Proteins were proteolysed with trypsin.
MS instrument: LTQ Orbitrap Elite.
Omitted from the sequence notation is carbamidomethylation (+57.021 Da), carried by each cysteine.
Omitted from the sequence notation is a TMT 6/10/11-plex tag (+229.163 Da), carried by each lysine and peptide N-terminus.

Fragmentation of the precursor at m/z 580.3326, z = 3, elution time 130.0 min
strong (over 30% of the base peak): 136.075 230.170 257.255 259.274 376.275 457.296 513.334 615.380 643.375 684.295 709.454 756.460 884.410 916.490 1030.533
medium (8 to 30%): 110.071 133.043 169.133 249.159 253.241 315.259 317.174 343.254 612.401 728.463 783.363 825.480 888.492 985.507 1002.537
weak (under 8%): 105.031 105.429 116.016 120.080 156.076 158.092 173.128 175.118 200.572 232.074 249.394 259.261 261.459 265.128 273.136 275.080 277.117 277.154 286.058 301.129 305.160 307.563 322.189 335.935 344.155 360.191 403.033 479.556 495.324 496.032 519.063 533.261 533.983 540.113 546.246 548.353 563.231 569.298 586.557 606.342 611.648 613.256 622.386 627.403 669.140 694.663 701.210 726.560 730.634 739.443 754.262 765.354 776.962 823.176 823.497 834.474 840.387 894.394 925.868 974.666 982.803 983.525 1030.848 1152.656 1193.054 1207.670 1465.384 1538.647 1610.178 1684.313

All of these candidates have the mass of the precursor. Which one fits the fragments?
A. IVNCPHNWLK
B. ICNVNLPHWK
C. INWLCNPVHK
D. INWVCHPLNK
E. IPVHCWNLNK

C = INWLCNPVHK. b and y ions matched: 2 for A, 2 for B, 12 for C, 4 for D and 2 for E.

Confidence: 99%
Labelled peaks:
imm H: 110.071
imm C(cam): 133.043
intact tag: 230.170
int NW-CO: 273.136
int CN: 275.080
int NW: 301.129
a_1+: 315.259
b_1+: 343.254
y_1+: 376.275
b_2+: 457.296
y_2-H2O+: 495.324
y_2+: 513.334
y_3+: 612.401
a_3+: 615.380
b_3+: 643.375
y_4+: 709.454
a_4+: 728.463
b_4+: 756.460
y_5+: 823.497
a_5+: 888.492
b_5+: 916.490
y_6+: 983.525
a_6+: 1002.537
b_6+: 1030.533